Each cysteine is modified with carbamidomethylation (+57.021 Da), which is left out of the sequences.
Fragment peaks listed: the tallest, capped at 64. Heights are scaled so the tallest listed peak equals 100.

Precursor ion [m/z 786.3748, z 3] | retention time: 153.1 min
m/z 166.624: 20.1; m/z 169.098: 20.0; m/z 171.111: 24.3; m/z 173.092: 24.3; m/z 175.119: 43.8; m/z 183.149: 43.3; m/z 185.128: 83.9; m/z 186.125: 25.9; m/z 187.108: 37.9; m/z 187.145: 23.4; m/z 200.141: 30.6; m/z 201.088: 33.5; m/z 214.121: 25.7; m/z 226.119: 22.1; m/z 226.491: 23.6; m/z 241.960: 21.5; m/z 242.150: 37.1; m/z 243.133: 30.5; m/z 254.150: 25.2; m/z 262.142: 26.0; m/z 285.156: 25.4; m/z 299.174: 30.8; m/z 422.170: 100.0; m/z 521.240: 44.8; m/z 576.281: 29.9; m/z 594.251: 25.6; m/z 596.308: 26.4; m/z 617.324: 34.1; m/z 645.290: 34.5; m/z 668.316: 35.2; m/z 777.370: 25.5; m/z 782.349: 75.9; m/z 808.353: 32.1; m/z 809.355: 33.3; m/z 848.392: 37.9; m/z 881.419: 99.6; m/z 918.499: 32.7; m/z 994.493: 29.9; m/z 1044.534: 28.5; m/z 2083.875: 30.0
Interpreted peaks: 185.128 is b2, 262.142 is y2, 422.170 is y3, 521.240 is y4, 645.290 is b6, 782.349 is y6, 808.353 is b7, 809.355 is b7 iso1, 881.419 is y7
Hits:
- LAEMEAYVLENNVVNFVCDK - 0.90
Mods: only the fixed ones
Molecular formula: C103H161N25O34S2
Backbone bonds with an ion: 8 of 19
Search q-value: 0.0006
Measured neutral mass: 2356.103 Da

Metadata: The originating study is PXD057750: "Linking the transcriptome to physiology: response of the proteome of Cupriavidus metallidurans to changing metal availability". Sample: Cupriavidus metallidurans CH34. The sample: medium: Tris-buffered mineral salt medium with sodium gluconate. The enzyme used for digestion was trypsin. The instrument was Orbitrap Exploris 480, and the fragmentation method was HCD.